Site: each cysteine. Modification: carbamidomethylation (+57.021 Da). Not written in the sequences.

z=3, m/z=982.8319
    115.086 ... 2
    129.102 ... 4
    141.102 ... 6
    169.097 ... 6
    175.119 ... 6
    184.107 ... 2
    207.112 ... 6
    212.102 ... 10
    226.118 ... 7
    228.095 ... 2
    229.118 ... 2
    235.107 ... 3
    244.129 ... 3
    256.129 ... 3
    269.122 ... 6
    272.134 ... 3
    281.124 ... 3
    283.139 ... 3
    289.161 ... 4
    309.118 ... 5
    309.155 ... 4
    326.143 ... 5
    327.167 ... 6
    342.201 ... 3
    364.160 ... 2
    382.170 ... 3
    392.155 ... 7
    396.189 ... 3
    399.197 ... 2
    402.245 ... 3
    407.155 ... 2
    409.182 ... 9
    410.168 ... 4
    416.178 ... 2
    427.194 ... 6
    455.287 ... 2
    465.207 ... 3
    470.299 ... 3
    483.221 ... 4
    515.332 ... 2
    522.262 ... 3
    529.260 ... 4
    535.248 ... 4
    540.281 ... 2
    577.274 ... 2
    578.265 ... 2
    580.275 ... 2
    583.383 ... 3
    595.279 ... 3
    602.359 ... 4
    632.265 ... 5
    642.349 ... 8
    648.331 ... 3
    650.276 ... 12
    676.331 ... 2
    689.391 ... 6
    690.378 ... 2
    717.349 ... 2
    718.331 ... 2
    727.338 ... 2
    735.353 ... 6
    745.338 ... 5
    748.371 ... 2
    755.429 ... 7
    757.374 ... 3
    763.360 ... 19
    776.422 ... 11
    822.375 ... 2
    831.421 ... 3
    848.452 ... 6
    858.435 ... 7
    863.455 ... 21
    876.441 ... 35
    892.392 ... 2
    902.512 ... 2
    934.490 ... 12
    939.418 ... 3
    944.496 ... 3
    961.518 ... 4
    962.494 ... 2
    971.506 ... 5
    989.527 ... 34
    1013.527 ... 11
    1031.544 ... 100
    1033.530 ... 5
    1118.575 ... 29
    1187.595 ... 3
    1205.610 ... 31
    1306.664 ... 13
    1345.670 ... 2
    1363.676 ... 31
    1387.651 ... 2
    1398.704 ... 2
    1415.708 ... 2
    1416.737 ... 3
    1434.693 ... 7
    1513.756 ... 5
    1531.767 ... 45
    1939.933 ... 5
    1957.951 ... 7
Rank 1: SFGDKDLILPNGGTPAGTSSPASSSSLLNR (0.99)
Modified residues: none | Chemical formula: C125H204N36O46 | Calculated mass: 2945.4730 Da | Precursor mass error: +0.3 ppm | Cleavages seen: 22 of 29 | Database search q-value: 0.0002 | Observed mass: 2945.474 Da
What each peak is:
* 175.119 = y1
* 289.161 = y2
* 402.245 = y3
* 515.332 = y4
* 602.359 = y5
* 689.391 = y6
* 776.422 = y7
* 863.455 = y8
* 934.490 = y9
* 1031.544 = y10
* 1118.575 = y11
* 1205.610 = y12
* 1306.664 = y13
* 1363.676 = y14
* 1531.767 = y16
* 1957.951 = y21
* 235.107 = b2
* 407.155 = b4
* 535.248 = b5
* 650.276 = b6
* 763.360 = b7
* 876.441 = b8
* 989.527 = b9
* 1415.708 = b14
* 272.134 = y2-NH3
* 1013.527 = y10-H2O
* 1187.595 = y12-H2O
* 1345.670 = y14-H2O
* 1513.756 = y16-H2O
* 1939.933 = y21-H2O
* 632.265 = b6-H2O
* 858.435 = b8-H2O
* 748.371 = b15-NH3²⁺
* 207.112 = a2
* 848.452 = a8
* 141.102 = internal-PA-CO
* 169.097 = internal-PA
* 184.107 = internal-PN-CO
* 212.102 = internal-PN
* 226.118 = internal-PAG
* 229.118 = internal-DL
* 244.129 = internal-DK
* 256.129 = internal-GTP
* 269.122 = internal-PNG
* 326.143 = internal-PNGG
* 327.167 = internal-GTPA
* 342.201 = internal-DLI
* 416.178 = internal-GDKD
* 427.194 = internal-PNGGT
* 455.287 = internal-DLIL
* 470.299 = internal-KDLI

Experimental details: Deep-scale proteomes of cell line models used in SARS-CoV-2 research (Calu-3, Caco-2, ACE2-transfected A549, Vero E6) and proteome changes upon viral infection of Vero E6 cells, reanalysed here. Proteins were subjected to digestion with trypsin. Instrument for these spectra: Orbitrap Fusion Lumos.